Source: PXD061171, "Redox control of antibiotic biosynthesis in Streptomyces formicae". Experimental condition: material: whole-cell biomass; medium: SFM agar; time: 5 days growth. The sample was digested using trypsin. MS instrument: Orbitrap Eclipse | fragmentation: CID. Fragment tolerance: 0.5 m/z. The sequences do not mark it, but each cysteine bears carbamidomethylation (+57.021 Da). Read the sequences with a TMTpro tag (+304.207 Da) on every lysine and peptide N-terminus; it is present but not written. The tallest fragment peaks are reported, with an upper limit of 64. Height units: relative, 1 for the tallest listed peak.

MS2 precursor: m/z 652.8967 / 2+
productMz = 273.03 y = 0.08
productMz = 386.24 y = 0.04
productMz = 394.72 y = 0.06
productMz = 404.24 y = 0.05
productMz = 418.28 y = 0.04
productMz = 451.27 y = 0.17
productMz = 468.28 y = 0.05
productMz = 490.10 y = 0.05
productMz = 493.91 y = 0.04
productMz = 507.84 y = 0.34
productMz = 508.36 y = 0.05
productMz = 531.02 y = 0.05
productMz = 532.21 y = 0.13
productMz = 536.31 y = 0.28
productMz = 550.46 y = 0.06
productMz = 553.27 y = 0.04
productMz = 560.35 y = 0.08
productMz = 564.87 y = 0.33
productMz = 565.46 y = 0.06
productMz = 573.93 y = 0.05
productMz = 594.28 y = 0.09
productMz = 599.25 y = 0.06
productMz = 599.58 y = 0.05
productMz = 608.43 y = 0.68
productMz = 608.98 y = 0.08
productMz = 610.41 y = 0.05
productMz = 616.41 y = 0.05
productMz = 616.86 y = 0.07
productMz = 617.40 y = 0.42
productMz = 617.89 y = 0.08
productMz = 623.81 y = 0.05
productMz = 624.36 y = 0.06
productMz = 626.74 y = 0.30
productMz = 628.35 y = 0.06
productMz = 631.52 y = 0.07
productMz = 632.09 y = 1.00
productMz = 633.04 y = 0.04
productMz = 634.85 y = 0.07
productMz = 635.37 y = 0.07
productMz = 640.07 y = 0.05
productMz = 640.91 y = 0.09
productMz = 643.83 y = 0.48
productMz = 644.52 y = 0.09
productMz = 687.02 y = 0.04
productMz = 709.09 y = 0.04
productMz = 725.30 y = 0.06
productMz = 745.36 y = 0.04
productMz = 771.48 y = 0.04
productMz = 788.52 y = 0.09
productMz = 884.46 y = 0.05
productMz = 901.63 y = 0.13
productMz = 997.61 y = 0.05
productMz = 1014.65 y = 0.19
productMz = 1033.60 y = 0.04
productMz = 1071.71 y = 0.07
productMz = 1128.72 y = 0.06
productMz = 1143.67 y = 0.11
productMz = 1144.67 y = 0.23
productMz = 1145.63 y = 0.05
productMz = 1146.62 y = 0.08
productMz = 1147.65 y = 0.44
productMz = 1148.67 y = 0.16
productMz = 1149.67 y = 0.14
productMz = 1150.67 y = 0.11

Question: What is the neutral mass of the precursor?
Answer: Neutral mass = 2 × (m/z − 1.00728) = 1303.779 Da.

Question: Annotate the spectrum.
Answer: y5 = 404.24, y8 = 745.36, b2 = 560.35, b4 = 788.52, b5 = 901.63, b5^2+ = 451.27, b6 = 1014.65, b6^2+ = 507.84, b7 = 1071.71, b7^2+ = 536.31, b8 = 1128.72, b8^2+ = 564.87, b9^2+ = 608.43, y4-H2O = 273.03, y5-H2O = 386.24, y7-H2O = 628.35, b4-NH3 = 771.48, b5-NH3 = 884.46, b6-NH3 = 997.61, a2 = 532.21, a3 = 631.52, precursor-H2O^2+ = 643.83

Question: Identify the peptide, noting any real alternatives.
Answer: RVVELLGGSA, probability 99%

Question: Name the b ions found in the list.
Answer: b2, b4, b5, b6, b7, b8 and b9.